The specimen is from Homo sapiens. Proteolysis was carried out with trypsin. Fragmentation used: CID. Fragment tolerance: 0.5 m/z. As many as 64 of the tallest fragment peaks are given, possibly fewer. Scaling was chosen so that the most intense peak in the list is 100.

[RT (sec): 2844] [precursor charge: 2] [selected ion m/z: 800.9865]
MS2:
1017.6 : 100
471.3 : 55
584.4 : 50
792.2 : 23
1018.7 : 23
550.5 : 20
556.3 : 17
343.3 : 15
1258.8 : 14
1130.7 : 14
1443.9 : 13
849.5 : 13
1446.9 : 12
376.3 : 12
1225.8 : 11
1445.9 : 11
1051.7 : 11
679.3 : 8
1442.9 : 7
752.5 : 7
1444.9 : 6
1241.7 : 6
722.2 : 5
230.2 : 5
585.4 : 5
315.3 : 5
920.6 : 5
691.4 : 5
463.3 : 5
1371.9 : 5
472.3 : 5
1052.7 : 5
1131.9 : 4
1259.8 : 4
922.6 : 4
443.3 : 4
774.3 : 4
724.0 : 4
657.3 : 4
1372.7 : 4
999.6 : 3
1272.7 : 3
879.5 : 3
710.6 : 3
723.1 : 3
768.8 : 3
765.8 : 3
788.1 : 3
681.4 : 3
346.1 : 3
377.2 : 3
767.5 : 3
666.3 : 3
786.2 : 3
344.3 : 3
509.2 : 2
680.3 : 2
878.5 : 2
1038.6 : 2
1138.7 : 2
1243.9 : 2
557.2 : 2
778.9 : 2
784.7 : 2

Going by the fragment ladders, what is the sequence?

The precursor has m/z 800.9865 and charge 2+, which gives a neutral mass of 1599.958 Da.

y series | from C-terminus | start H2O + H+ (19.018):
y1 376.3: +357.3 = K(+229.16)
y2 463.3: +87.0 = S
y3 550.5: +87.2 = S
y4 679.3: +128.8 = E
y6 849.5: +170.2 = possibly A + V, or G + L/I (order not shown)
y7 920.6: +71.1 = A
y8 1017.6: +97.0 = P
y9 1130.7: +113.1 = L/I
y10 1258.8: +128.1 = Q
What is left from the last y ion to MH+: 342.2 = L/I with the terminal +229.16

The b ladder begins at 1.007 (a proton) and is read from the N-terminus:
b1 343.3: +342.3 = L/I with the terminal +229.16
b2 471.3: +128.0 = Q
b3 584.4: +113.1 = L/I
b4 681.4: +97.0 = P
b5 752.5: +71.1 = A
b7 922.6: +170.1 = possibly A + V, or G + L/I (order not shown)
b8 1051.7: +129.1 = E
b9 1138.7: +87.0 = S
b10 1225.8: +87.1 = S
Step from the final b ion to the whole peptide (MH+ - H2O): 357.2 = K(+229.16)

Result: (+229.16)-LQLPA[gap 170.1]ESSK(+229.16), incomplete where a mass is shown. Read L as L or I.

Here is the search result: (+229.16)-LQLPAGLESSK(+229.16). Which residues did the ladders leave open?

170.1: GL, 170.106 by calculation
Whole peptide: calculated 1599.960 Da, measured 1599.958.

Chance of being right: 0.99
Fragment assignments:
ion	m/z
y8	1017.6
b2	471.3
b3	584.4
precursor-H2O^2+	792.2
y8 isotope	1018.7
y3	550.5
a3	556.3
b1	343.3
y10	1258.8
y9	1130.7
y6	849.5
y1	376.3
b10	1225.8
b8	1051.7
y4	679.3
b5	752.5
y10-NH3	1241.7
b3 isotope	585.4
a1	315.3
y7	920.6
y2	463.3
b2 isotope	472.3
b8 isotope	1052.7
y9 isotope	1131.9
y10 isotope	1259.8
b7	922.6
a2	443.3
y8-H2O	999.6
b4	681.4
y1 isotope	377.2
y4 isotope	680.3
b9	1138.7